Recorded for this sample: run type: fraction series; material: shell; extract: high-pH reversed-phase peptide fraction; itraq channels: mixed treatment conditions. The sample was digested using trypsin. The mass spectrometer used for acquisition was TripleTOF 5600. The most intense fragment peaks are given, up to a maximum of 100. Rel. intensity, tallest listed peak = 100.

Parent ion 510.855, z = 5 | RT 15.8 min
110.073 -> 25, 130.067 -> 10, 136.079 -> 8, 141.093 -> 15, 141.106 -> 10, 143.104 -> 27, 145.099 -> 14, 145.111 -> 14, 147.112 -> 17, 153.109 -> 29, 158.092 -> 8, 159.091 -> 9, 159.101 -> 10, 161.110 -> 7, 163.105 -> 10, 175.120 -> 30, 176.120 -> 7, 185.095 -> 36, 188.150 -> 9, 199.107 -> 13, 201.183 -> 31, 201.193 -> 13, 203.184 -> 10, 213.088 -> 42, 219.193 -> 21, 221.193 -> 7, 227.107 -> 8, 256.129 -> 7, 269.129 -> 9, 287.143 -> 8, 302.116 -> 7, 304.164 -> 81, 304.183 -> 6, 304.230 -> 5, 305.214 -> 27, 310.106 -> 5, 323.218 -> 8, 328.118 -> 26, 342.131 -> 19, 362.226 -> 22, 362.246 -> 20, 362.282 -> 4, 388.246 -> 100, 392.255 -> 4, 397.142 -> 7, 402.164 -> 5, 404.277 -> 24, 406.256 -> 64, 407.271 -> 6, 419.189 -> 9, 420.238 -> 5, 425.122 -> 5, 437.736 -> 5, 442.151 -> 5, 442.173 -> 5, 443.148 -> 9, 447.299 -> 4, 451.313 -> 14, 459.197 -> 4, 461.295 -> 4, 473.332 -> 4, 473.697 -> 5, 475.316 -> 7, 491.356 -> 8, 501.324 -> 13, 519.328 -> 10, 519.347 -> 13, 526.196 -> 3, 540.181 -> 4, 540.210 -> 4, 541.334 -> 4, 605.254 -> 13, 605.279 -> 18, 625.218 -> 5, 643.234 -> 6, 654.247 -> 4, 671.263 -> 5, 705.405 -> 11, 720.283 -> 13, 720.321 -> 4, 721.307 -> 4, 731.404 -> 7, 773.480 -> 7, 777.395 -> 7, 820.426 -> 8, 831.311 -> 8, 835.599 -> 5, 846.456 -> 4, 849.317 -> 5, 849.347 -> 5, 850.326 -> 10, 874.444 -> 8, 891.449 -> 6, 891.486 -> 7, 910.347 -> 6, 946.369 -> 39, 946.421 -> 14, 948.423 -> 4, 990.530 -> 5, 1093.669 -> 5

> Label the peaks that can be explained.
158.092 (y1-17), 159.091 (Imm-W), 175.120 (y1), 304.164 (y2), 305.214 (cleaved tag), 328.118 (internal DPD), 342.131 (internal PED), 402.164 (y3-17), 406.256 (b1), 419.189 (y3), 473.697 (y7^2), 491.356 (a2), 501.324 (b2-18), 519.347 (b2), 605.279 (y4), 643.234 (internal PEDWD), 720.283 (y5), 831.311 (y6-18), 849.347 (y6)

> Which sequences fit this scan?
[+304.2054]-TIPDPDDNK[+304.2054]PEDWDER
Probability correct: 99%

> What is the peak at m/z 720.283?
You are looking at y5 at m/z 720.283, which corresponds to the last 5 residues (DWDER), charge 1+.

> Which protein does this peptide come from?
Calnexin homolog (Ahy_A03g012339, A0A445DT61), residues 228 to 243; it is shared, with other genes numbering 1.

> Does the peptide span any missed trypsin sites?
No missed cleavages.